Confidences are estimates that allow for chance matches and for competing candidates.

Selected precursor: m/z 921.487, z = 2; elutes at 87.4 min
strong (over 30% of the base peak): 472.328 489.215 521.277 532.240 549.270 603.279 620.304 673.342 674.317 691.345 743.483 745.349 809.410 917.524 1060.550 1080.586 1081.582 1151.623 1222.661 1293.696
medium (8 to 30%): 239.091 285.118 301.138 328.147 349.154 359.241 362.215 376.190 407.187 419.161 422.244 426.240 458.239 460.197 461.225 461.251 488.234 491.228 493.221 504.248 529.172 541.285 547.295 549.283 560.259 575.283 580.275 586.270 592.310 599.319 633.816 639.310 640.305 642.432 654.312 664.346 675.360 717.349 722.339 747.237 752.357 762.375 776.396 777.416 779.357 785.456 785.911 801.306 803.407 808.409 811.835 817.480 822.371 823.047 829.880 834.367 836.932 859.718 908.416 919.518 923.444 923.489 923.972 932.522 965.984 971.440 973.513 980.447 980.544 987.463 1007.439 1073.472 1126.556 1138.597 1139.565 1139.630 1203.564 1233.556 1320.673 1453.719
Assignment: GLTNYAAAYC[Propionamide]TGLLLAR
Match probability: 99%
Modified residues: propionamide on C10 | Elemental formula: C82H132N22O24S | Calculated monoisotopic mass: 1840.9506 Da | Intensity explained: 47% | Bonds covered: 10 of 16 | Protein: Large ribosomal subunit protein uL18 (RPL5, P46777) | Precursor neutral mass: 1840.959 Da
Annotated peaks:
| m/z | ion |
|---|---|
| 359.241 | y3 |
| 472.328 | y4 |
| 642.432 | y6 |
| 743.483 | y7 |
| 917.524 | y8 |
| 1080.586 | y9 |
| 1151.623 | y10 |
| 1222.661 | y11 |
| 1293.696 | y12 |
| 785.911 | y14^2 |
| 549.270 | b5 |
| 620.304 | b6 |
| 691.345 | b7 |
| 762.375 | b8 |
| 532.240 | b5-NH3 |
| 603.279 | b6-NH3 |
| 673.342 | b7-H2O |
| 674.317 | b7-NH3 |
| 745.349 | b8-NH3 |
| 908.416 | b9-NH3 |
| 521.277 | a5 |
| 592.310 | a6 |
| 349.154 | NYA internal |
| 1081.582 | y9 13C |

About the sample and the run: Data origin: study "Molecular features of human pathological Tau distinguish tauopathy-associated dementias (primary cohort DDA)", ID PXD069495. Species of origin: Homo sapiens. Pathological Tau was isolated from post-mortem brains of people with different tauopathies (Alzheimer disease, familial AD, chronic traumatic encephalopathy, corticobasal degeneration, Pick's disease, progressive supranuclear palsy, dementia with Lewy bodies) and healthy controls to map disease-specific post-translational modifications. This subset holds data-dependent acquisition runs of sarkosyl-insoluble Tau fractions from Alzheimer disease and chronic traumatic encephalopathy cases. Sample conditions: material: cerebral cortex; clinical group: Alzheimer disease; extract: sarkosyl-insoluble fraction. The proteins were cleaved with trypsin. Spectra were acquired on timsTOF Pro.